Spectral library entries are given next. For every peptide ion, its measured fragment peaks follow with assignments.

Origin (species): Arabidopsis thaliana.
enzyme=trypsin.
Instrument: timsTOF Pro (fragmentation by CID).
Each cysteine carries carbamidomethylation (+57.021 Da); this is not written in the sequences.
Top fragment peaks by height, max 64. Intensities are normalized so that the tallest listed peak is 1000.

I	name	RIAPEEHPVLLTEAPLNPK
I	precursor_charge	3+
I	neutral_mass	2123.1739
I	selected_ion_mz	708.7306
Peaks
306.148: 20,
396.237: 20,
466.257: 29,
501.774: 35,
507.284: 22,
529.269: 48,
559.322: 29,
563.309: 28 [b10-NH3^2],
567.326: 38 [b5],
568.355: 88 [y5],
568.372: 46,
571.823: 95 [b10^2],
572.325: 102 [b10^2 isotope],
600.635: 34,
601.320: 25,
614.865: 23,
621.383: 19,
624.774: 23,
626.328: 20,
628.368: 39 [b11^2],
628.386: 43,
628.875: 46 [b11^2 isotope],
639.388: 72 [y6],
641.289: 24,
646.389: 32 [y12^2],
647.371: 32,
668.383: 22,
671.340: 23,
679.350: 23 [b6-NH3],
696.386: 72 [b6],
697.368: 43,
702.738: 57 [prec-H2O^3],
704.605: 33,
710.364: 92,
714.915: 24 [y13^2],
734.420: 47 [b13-H2O^2],
734.910: 27 [b13-NH3^2],
743.423: 35 [b13^2],
743.910: 65,
764.888: 19,
768.427: 19 [y7],
769.967: 32,
815.087: 34,
819.457: 40,
833.439: 184 [b7],
862.420: 25,
869.494: 88 [y8],
870.479: 19,
884.014: 22 [b16^2],
893.720: 38,
942.530: 23,
943.047: 23,
951.552: 26,
981.483: 24,
982.587: 35,
982.624: 26,
989.466: 27,
1001.570: 113,
1029.564: 191 [b9],
1045.512: 44,
1082.534: 50,
1292.777: 57,
1556.855: 73 [b14],
2124.216: 1000
How sure: 0.99